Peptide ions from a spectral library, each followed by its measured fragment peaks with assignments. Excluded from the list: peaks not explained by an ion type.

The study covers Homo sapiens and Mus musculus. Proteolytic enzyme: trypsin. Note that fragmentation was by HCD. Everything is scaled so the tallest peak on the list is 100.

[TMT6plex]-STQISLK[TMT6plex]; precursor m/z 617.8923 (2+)
```text
	230.170,100% <cleaved tag>
	289.207,8% <a1>
	317.202,18% <b1>
	376.276,51% <y1>
	390.255,5% <a2>
	418.250,8% <b2>
	489.360,16% <y2>
	518.314,11% <a3>
	546.308,27% <b3>
	576.392,24% <y3>
	608.887,10% <precursor-H2O^2>
	609.381,2% <precursor-NH3^2>
	631.397,6% <a4>
	659.392,19% <b4>
	689.474,9% <y4>
	718.431,4% <a5>
	728.414,5% <b5-H2O>
	746.424,18% <b5>
	817.534,12% <y5>
	831.512,3% <a6>
	841.493,4% <b6-H2O>
	859.504,8% <b6>
	918.578,12% <y6>
```
Conf.: 0.99